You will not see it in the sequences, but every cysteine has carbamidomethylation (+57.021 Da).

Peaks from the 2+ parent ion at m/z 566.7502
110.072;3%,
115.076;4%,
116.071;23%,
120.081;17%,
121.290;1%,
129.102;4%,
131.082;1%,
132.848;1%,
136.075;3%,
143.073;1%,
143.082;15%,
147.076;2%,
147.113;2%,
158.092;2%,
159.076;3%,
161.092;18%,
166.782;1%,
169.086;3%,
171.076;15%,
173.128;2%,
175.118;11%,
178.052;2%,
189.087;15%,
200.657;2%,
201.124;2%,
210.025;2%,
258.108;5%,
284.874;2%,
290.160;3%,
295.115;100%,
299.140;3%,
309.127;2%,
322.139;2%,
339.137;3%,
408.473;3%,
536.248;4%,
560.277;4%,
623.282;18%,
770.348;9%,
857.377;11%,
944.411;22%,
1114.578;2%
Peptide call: none found

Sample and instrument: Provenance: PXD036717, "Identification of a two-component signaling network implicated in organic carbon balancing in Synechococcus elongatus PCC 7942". Species sampled: Synechococcus elongatus PCC 7942 = FACHB-805. The sample: strain: PCC 7942; material: cells; genotype: sucrose export strain (CscB-SPS); extract: streptavidin-enriched biotinylated proteins; comparison: ManS-APEX2 bait versus parent strain without fusion. Peptides were produced with trypsin as the protease. Analysis was carried out on Q Exactive. Fragments with a clear isotope pattern were recalculated as singly charged ions.